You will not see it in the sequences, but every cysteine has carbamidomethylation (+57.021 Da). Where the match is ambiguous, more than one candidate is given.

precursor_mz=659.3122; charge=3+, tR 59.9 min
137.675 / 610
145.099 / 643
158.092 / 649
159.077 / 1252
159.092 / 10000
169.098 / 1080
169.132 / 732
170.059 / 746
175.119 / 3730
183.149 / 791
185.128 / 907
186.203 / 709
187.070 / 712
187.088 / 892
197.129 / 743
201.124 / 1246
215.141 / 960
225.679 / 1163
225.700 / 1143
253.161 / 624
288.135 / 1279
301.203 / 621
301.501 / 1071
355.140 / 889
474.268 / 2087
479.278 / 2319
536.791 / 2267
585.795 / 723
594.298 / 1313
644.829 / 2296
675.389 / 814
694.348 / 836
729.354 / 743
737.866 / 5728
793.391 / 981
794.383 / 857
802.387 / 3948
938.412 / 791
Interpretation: ADWEWTDDVLRDAVER
Conf.: 0.99
Modifications: none | Precursor mass error: +3.8 ppm | Matched intensity: 69% | Backbone bonds with an ion: 9 of 15 | Order not fixed by the main ion series: A1-D2, V9-D12, A13-E15
Fragment assignments:
| m/z | ion |
|---|---|
| 175.12 | y1 +R |
| 474.27 | y4 +AVE |
| 479.28 | y8²⁺ |
| 536.79 | y9²⁺ +D |
| 594.30 | y10²⁺ +D |
| 644.83 | y11²⁺ +T |
| 737.87 | y12²⁺ +W |
| 802.39 | y13²⁺ +E |
| 187.07 | b2 +AD |
| 158.09 | y1-NH3 |
| 585.80 | y10-NH3²⁺ |
| 729.35 | y12-NH3²⁺ |
| 793.39 | y13-H2O²⁺ |
| 355.14 | b3-H2O |
| 159.08 | a2 |
| 288.14 | internal-WT |
| 159.09 | immonium W |

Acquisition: Material from Streptomyces peucetius subsp. caesius was analysed. The industrial Streptomyces peucetius strain G001 was engineered with aclarubicin and rhodomycin pathway genes and a dnrS deletion to produce N,N-dimethylated anthracyclines. Label-free quantitative proteomics of the engineered strain MAG304, grown in E1 medium and harvested after 2, 3 or 4 days, was used to check whether the P450 DoxA is abundant enough. Peptides were produced with trypsin as the protease. Setup: Q Exactive HF, HCD.